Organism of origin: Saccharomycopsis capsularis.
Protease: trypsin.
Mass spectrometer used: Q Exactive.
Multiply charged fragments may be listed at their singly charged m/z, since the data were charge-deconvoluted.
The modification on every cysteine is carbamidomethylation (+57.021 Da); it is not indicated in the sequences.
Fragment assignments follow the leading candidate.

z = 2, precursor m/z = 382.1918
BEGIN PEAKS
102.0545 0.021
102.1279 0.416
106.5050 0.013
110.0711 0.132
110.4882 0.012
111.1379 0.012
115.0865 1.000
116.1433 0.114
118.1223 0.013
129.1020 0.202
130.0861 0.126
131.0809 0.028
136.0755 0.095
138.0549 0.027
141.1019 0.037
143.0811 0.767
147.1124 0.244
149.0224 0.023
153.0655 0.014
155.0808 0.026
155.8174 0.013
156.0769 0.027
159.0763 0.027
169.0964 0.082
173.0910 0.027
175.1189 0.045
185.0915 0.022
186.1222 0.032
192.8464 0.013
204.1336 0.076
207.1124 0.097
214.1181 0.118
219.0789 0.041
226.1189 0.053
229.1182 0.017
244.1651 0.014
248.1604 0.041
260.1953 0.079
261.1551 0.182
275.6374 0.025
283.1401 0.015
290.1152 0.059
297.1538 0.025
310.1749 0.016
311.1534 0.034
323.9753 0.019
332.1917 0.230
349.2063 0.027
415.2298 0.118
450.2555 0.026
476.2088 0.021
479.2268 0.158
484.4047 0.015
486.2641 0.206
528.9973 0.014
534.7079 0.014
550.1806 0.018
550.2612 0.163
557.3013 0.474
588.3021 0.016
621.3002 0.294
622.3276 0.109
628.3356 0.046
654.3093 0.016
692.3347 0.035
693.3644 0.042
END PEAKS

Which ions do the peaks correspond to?
147.11 [y1]; 204.13 [y2]; 261.16 [y3]; 332.19 [y4]; 479.23 [y5]; 550.26 [y6]; 275.64 [y6++]; 621.30 [y7]; 311.15 [y7++]; 692.33 [y8]; 143.08 [b2]; 214.12 [b3]; 129.10 [y1-H2O]; 130.09 [y1-NH3]; 415.23 [y5-CH4SO]; 486.26 [y6-CH4SO]; 557.30 [y7-CH4SO]; 628.34 [y8-CH4SO]; 115.09 [a2]; 186.12 [a3]; 219.08 [int. AM(ox)]; 290.12 [int. AAM(ox)]

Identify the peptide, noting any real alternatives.
AAAAM(ox)AGGK, firm

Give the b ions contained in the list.
b2 and b3.

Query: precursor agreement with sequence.
The theoretical m/z is 382.1920, which gives an error of -0.5 ppm.